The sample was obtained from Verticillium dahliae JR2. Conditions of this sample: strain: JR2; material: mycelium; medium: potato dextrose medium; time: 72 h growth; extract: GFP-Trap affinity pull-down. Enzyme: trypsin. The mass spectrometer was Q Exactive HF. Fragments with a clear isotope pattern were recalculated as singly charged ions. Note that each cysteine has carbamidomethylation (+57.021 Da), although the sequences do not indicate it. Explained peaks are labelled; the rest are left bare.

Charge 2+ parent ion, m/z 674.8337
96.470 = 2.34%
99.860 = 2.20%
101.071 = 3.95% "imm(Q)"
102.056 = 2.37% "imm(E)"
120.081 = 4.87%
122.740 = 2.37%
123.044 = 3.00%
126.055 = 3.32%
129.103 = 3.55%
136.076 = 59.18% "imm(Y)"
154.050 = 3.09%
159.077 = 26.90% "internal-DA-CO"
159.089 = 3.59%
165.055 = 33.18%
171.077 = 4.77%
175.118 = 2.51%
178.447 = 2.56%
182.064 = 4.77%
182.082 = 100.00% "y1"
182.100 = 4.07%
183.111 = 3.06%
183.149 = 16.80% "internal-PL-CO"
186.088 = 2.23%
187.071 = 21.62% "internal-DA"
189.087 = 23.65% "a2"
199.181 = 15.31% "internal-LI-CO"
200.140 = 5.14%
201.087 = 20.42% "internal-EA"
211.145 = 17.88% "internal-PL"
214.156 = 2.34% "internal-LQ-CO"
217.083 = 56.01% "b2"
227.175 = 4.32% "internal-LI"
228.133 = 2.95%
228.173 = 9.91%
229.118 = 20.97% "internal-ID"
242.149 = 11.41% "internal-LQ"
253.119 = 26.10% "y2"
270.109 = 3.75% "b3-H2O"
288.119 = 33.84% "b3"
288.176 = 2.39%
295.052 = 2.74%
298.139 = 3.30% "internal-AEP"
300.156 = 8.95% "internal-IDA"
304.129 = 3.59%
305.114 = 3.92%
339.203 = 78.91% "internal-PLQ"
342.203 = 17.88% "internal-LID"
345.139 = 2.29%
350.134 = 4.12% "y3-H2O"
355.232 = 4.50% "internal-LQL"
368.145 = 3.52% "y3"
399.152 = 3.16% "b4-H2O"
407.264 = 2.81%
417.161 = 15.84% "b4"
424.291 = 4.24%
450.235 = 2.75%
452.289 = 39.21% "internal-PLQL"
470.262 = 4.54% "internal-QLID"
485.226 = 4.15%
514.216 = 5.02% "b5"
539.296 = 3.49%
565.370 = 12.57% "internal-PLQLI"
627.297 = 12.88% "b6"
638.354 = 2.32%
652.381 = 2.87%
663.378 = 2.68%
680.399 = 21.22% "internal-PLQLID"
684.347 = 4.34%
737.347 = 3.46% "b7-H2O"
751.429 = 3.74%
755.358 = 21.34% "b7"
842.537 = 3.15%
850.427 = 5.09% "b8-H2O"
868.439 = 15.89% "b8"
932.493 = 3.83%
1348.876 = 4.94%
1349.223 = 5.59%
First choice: SEAEPLQLIDAY 99%
Share of listed intensity explained: 82%
Measured neutral mass: 1347.653 Da
Cleavage: one end was not made by the enzyme
Residues whose order the peaks leave open: S1-E2